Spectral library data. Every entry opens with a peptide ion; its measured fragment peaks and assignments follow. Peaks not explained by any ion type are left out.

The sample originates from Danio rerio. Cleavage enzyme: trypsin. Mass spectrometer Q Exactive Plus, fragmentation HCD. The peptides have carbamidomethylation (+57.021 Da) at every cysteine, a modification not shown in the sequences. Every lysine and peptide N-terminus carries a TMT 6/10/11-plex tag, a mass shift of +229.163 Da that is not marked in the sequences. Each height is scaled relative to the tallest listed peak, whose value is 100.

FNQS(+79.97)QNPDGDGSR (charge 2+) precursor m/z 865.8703
112.087 -> 2.5 = imm(R-NH3)
158.092 -> 1.9 = y1-NH3
175.119 -> 10.0 = y1
230.170 -> 10.4 = intact tag
301.161 -> 1.4 = y3-H2O
302.146 -> 1.4 = y3-NH3
319.172 -> 30.2 = y3
349.243 -> 2.3 = a1
377.238 -> 5.4 = b1
491.220 -> 25.9 = y5
491.276 -> 4.3 = b2
591.345 -> 1.4 = a3
619.339 -> 4.3 = b3
688.361 -> 5.0 = b4-H3PO4
703.299 -> 7.0 = y7
816.418 -> 27.7 = b5-H3PO4
816.879 -> 100.0 = precursor-H3PO4 2+
856.857 -> 1.9 = precursor-H2O 2+
857.357 -> 2.3 = precursor-NH3 2+
928.377 -> 1.3 = y9-NH3
930.461 -> 6.0 = b6-H3PO4
945.401 -> 2.3 = y9
1014.418 -> 2.0 = y10-H3PO4
1028.440 -> 3.0 = b6
1142.546 -> 8.4 = b8-H3PO4
1240.517 -> 1.6 = b8
1256.524 -> 2.5 = y12-H3PO4
1314.590 -> 6.6 = b10-H3PO4
ID confidence: 0.99